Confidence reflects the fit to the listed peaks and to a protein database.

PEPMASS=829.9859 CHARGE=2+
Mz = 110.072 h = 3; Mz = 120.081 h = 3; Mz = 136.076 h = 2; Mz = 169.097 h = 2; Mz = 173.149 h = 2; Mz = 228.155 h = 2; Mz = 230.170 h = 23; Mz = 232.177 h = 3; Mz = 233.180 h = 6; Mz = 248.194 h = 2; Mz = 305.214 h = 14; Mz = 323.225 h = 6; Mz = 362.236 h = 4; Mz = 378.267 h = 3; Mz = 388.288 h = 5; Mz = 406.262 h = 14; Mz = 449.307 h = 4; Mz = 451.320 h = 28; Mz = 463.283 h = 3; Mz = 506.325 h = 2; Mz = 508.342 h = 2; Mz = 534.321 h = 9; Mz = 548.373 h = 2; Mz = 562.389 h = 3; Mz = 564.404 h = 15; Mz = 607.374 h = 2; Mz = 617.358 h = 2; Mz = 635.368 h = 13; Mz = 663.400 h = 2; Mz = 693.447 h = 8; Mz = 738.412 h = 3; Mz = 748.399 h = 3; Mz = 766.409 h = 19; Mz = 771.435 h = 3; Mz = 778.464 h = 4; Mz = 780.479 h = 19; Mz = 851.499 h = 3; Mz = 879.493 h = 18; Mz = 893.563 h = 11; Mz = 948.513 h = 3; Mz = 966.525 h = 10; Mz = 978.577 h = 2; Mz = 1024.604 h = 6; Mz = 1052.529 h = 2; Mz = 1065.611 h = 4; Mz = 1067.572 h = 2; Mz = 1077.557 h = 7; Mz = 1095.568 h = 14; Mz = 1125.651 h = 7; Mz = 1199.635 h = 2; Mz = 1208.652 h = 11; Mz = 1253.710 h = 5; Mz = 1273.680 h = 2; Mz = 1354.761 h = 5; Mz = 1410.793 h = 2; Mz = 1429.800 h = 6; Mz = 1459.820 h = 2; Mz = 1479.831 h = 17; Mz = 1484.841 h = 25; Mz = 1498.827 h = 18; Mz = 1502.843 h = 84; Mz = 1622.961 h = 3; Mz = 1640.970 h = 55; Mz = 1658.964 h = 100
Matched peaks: 305.21 -> intact tag | 378.27 -> a1 | 406.26 -> b1 | 451.32 -> y1 | 506.33 -> a2 | 534.32 -> b2 | 564.40 -> y2 | 607.37 -> a3 | 617.36 -> b3-H2O | 635.37 -> b3 | 693.45 -> y3 | 738.41 -> a4 | 748.40 -> b4-H2O | 766.41 -> b4 | 780.48 -> y4 | 851.50 -> a5 | 879.49 -> b5 | 893.56 -> y5 | 948.51 -> b6-H2O | 966.53 -> b6 | 1024.60 -> y6 | 1067.57 -> a7 | 1077.56 -> b7-H2O | 1095.57 -> b7 | 1125.65 -> y7 | 1208.65 -> b8 | 1253.71 -> y8 | 1658.96 -> precursor
Shortlist:
* [+304.2071]-TQTMLSELK[+304.2071], probability 99%
Monoisotopic mass: 1657.9570 Da; Source protein: Sarcolemmal membrane-associated protein (SLMAP, A0A9F2QB94); Residues: 775-783; Organism: Python bivittatus

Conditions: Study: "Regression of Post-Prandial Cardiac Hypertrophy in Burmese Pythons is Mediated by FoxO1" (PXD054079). Species sampled: Python bivittatus. The sample: material: heart ventricle tissue; mixed: pooled feeding timepoints (TMT multiplex). Enzymatic digestion was performed using trypsin. Mass spectrometer: Q Exactive HF-X. The peak lists were processed by MaxQuant, which moves fragments of known charge to their 1+ m/z.